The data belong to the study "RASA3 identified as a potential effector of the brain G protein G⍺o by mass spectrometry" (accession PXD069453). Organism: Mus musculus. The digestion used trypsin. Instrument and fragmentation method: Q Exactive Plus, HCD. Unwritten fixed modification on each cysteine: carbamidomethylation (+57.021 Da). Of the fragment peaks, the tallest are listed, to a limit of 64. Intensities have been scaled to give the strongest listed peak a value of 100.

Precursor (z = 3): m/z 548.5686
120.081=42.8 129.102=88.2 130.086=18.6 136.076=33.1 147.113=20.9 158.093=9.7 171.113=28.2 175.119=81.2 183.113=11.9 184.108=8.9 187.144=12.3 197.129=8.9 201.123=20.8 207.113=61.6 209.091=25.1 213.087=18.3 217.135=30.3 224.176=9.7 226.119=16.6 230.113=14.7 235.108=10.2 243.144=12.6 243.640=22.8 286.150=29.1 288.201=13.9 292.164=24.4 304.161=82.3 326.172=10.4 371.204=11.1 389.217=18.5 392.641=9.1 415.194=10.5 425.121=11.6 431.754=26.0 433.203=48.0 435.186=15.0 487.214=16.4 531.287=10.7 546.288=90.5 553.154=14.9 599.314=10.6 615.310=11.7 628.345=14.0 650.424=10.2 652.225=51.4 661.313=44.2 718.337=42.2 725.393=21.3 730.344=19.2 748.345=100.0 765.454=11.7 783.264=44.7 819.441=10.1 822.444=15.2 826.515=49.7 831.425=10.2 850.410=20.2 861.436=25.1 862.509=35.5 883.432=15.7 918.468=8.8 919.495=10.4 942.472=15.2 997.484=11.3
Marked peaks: 175.119 y1 | 304.161 y2 | 433.203 y3 | 546.288 y4 | 661.313 y5 | 748.345 y6 | 861.436 y7 | 243.144 b2 | 371.204 b3 | 553.154 b4 | 652.225 b5 | 783.264 b6 | 158.093 y1-NH3 | 286.150 y2-H2O | 415.194 y3-H2O | 226.119 b2-NH3 | 183.113 internal IS-H2O | 201.123 internal IS
Best hit: NKQEVMISDLEER + an iron(III) ion in place of three protons (+52.911 Da) (site open)
Match confidence: 90%
Alternatives: none
Protein: Myosin-10 (Myh10, Q61879)
Residues: 1030-1042
Species: Mus musculus